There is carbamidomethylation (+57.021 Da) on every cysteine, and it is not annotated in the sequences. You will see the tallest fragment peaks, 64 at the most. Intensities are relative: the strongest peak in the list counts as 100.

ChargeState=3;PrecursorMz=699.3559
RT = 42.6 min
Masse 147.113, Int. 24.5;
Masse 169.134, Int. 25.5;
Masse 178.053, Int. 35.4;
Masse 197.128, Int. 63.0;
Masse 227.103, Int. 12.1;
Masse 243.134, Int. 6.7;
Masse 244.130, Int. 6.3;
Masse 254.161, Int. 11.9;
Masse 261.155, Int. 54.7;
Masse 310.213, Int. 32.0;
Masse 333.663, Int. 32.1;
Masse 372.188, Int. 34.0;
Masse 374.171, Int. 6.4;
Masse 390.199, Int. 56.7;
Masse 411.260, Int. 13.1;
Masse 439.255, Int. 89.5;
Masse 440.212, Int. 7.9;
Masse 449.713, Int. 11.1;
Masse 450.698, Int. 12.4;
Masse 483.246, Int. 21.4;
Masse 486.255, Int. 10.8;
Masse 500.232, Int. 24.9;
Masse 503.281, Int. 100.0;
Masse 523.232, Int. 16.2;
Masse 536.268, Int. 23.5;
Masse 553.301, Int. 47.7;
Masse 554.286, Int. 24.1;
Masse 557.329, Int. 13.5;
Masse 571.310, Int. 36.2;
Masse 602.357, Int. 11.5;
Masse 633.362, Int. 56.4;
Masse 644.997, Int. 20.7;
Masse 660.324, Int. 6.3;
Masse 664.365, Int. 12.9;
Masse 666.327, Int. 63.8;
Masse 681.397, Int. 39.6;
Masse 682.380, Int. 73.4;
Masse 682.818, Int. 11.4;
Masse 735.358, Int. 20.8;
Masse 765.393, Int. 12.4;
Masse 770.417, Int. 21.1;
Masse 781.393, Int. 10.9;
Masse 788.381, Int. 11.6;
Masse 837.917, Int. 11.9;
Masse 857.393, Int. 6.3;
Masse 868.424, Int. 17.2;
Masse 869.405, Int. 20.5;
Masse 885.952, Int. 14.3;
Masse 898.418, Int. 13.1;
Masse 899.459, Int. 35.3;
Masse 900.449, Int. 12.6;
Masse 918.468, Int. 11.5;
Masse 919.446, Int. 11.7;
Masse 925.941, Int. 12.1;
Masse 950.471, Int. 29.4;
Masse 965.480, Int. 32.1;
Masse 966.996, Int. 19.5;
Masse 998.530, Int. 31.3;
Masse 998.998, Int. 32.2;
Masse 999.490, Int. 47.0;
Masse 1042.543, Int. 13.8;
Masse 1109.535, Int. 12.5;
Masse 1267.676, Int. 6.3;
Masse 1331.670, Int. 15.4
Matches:
* VPEARPN[Deamidated]SM[Oxidation]VVEHPEFLK (very likely)
Mods: deamidation on N7 and oxidation on M9 | Explained intensity: 33% | Backbone bonds with an ion: 11 of 17 | Source protein: Gelsolin (GSN, P06396) | Protein positions: 44-61
Assigned peaks: y11++ (666.327) | b2+ (197.128) | y5+ (633.362) | b5+ (553.301) | y7+ (899.459) | y17++ (998.998) | y8+ (998.530) | y16++ (950.471) | a2+ (169.134) | b9++ (500.232) | y1+ (147.113) | y6+ (770.417) | y17-CH4SO++ (966.996) | y11+ (1331.670) | y15++ (885.952) | b7+ (765.393) | y16-CH4SO++ (918.468) | internal-PEF (374.171) | y11-CH4SO+ (1267.676)

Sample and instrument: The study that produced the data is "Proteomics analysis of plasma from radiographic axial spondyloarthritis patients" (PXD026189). The origin of the sample is Homo sapiens. The sample: material: depleted plasma; time: baseline; treatment: none (pre-treatment); clinical group: axial spondyloarthritis, responder. The protease here was trypsin. Analysis was carried out on Q Exactive HF.